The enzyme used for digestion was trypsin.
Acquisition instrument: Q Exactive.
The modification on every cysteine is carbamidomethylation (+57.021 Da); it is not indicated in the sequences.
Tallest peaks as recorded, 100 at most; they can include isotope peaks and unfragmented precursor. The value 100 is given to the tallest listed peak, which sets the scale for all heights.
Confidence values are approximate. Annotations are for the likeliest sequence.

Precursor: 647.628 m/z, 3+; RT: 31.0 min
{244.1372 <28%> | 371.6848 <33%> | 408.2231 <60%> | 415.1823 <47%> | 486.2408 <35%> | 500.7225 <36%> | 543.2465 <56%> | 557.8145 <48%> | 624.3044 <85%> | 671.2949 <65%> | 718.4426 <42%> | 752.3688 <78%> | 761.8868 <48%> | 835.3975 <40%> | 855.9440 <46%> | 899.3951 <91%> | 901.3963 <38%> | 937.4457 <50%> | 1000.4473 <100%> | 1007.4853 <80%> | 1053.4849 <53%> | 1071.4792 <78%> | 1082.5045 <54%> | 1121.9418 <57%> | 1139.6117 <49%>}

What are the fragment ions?
408.2231 is y3; 624.3044 is y5; 752.3688 is y6; 899.3951 is y7; 1000.4473 is y8; 500.7225 is y8(2+); 1071.4792 is y9; 415.1823 is b4; 543.2465 is b5; 671.2949 is b6; 835.3975 is y7-64; 1007.4853 is y9-64; 1053.4849 is y9-18

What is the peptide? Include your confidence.
LDDAQQAQATM[+15.9949]QSEFNK (99%)

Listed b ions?
b4, b5 and b6.

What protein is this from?
Nuclear-pore anchor (NUA, A4GSN8), residues 1415 to 1431 (shared; other genes: 2).